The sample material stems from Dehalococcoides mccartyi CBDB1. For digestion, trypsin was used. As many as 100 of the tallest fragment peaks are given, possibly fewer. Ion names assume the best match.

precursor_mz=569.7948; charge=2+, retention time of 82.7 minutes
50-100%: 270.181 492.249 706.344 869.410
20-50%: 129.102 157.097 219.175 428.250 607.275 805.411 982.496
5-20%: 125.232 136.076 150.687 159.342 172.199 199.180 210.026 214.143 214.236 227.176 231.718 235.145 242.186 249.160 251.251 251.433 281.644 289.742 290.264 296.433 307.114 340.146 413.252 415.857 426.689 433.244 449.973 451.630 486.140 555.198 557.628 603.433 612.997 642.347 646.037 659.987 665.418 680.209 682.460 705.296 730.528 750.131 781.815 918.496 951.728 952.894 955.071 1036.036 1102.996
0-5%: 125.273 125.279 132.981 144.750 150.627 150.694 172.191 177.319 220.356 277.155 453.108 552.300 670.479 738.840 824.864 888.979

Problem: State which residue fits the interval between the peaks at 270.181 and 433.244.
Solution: The match is tyrosine (Y): gap 163.063, residue mass 163.063.

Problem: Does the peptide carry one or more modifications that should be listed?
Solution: Yes, the following: carbamylation on the N-terminus and oxidation on M7.

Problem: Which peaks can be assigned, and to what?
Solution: 492.25: y4+; 607.28: y5+ +D; 706.34: y6+ +V; 869.41: y7+ +Y; 982.50: y8+ +L; 157.10: b1+ +[+43.0058]-L; 270.18: b2+ +L; 433.24: b3+ +Y; 428.25: y4-CH4SO+; 642.35: y6-CH4SO+; 805.41: y7-CH4SO+; 918.50: y8-CH4SO+; 129.10: a1+; 242.19: a2+; 249.16: LY-CO internal; 277.16: LY internal; 136.08: immonium Y

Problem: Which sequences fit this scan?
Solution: [+43.0058]-LLYVDPM[+15.9949]TK - 0.85

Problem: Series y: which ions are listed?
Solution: y4, y5, y6, y7 and y8.

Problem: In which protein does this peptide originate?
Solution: [Fe] hydrogenase, HymB subunit (hymB, A0A916KM88), residues 117 to 125.

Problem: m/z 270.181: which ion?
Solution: m/z: 270.181 | Ion: b2+ | Description: the first 2 residues (LL), charge 1+